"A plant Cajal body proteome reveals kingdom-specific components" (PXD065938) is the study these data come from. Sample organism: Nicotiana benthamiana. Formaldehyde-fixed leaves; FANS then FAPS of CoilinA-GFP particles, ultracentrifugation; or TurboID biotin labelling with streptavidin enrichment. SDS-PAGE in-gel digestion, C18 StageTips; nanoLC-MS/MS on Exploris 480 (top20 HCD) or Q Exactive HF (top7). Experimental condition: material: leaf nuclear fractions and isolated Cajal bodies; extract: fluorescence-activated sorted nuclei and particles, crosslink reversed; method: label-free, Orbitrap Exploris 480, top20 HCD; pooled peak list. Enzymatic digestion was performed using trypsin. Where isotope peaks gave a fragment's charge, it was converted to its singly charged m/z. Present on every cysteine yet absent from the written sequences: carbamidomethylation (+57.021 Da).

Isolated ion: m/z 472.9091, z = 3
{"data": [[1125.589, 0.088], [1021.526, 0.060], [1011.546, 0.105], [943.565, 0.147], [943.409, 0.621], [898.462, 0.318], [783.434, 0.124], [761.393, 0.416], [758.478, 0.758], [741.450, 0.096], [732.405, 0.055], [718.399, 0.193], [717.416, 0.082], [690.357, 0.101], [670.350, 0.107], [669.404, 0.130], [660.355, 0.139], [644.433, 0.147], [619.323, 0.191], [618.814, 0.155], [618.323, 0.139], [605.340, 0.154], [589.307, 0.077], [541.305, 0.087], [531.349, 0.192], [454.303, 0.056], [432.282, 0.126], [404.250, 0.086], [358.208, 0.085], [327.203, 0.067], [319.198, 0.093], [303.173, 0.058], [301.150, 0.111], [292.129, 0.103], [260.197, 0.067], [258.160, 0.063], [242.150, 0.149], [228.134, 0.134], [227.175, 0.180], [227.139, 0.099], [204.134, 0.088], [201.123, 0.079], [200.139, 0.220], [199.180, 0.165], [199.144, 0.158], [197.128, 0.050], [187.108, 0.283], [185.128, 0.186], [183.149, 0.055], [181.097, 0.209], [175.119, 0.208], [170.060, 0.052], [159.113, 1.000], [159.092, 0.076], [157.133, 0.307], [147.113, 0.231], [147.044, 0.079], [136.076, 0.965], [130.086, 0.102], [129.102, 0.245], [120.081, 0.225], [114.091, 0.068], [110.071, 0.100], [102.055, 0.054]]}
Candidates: {"YQNLDIEHSLGK": "99%"}
PTMs: none | Molecular formula: C62H97N17O21 | Calculated monoisotopic mass: 1415.7045 Da | Precursor mass error: +0.7 ppm | Share of listed intensity explained: 39% | Backbone bonds with an ion: 10 of 11 | Residues whose order the peaks leave open: Y1-Q2
Peak annotations:
y1: 147.113
y2: 204.134
y3 2+: 159.113
y4: 404.250
y5: 541.305
y6: 670.350
y7: 783.434
y8: 898.462
y9: 1011.546
y10: 1125.589
b2: 292.129
y1-H2O: 129.102
y1-NH3: 130.086
y2-NH3: 187.108
y11-H2O 2+: 618.323
y11-NH3 2+: 618.814
immonium E: 102.055
immonium H: 110.071
immonium Y: 136.076